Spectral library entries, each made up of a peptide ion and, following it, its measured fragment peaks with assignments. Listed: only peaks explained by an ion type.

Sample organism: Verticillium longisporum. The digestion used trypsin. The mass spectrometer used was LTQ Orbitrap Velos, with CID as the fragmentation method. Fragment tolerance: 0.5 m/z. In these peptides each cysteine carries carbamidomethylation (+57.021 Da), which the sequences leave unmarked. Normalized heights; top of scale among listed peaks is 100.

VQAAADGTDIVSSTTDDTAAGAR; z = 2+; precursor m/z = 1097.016
	"374.34","6" y(4)+
	"445.44","7" y(5)+
	"546.43","13" y(6)+
	"556.27","5" b(6)+
	"661.30","11" y(7)+
	"776.40","12" y(8)+
	"829.10","8" b(9)+
	"877.42","17" y(9)+
	"878.50","5" y(9)+ 13C
	"924.44","16" b(10)-H2O+
	"942.39","20" b(10)+
	"943.53","4" b(10)+ 13C
	"978.47","22" y(10)+
	"979.55","6" y(10)+ 13C
	"983.80","15" y(21)++
	"1023.41","18" b(11)-H2O+
	"1041.43","31" b(11)+
	"1042.44","12" b(11)+ 13C
	"1065.47","28" y(11)+
	"1066.64","11" y(11)+ 13C
	"1128.52","4" b(12)+
	"1152.54","100" y(12)+
	"1153.67","41" y(12)+ 13C
	"1215.43","6" b(13)+
	"1216.51","4" b(13)+ 13C
	"1233.64","4" y(13)-H2O+
	"1251.76","53" y(13)+
	"1252.77","18" y(13)+ 13C
	"1298.62","5" b(14)-H2O+
	"1364.65","15" y(14)+
	"1365.73","3" y(14)+ 13C
	"1479.61","14" y(15)+
	"1480.75","5" y(15)+ 13C
	"1532.54","3" b(16)+
	"1580.81","5" y(16)+
	"1637.84","25" y(17)+
	"1638.92","7" y(17)+ 13C
	"1647.69","7" b(17)+
	"1648.66","4" b(17)+ 13C
	"1748.71","5" b(18)+
	"1752.95","11" y(18)+
	"1753.99","7" y(18)+ 13C
	"1823.74","11" y(19)+
	"1824.65","4" y(19)+ 13C
Conf.: almost certain, 99%

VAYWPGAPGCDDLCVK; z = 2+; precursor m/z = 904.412
	"492.31","8" a(4)+
	"520.29","14" b(4)+
	"521.24","2" b(4)+ 13C
	"532.43","2" y(9)++
	"634.36","2" y(5)+
	"645.01","34" y(12)++
	"738.07","34" y(13)++
	"745.29","31" b(7)+
	"746.27","6" b(7)+ 13C
	"819.62","12" y(14)++
	"895.34","2" precursor-H2O++
	"1063.44","48" y(9)+
	"1064.44","14" y(9)+ 13C
	"1191.65","5" y(11)+
	"1192.59","2" y(11)+ 13C
	"1288.55","100" y(12)+
Conf.: almost certain, 99%

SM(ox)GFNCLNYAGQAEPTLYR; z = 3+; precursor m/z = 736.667
	"325.61","8" y(5)++
	"338.39","8" y(2)+
	"517.87","5" y(9)++
	"536.20","6" b(5)-NH3+
	"552.29","19" y(4)+ or b(9)++
	"587.67","25" b(10)++
	"649.40","74" y(5)+
	"650.32","14" y(5)+ 13C
	"680.28","26" b(12)++
	"707.09","13" b(13)-H2O++
	"716.05","100" b(13)++
	"778.60","43" y(6)+
	"780.03","46" b(14)++
	"849.48","22" y(7)+
	"923.41","4" b(8)-NH3+
	"927.13","9" b(17)-H2O++
	"977.63","5" y(8)+
	"1034.56","14" y(9)+
	"1103.43","11" b(9)+
	"1104.52","4" b(9)+ 13C
Conf.: almost certain, 99%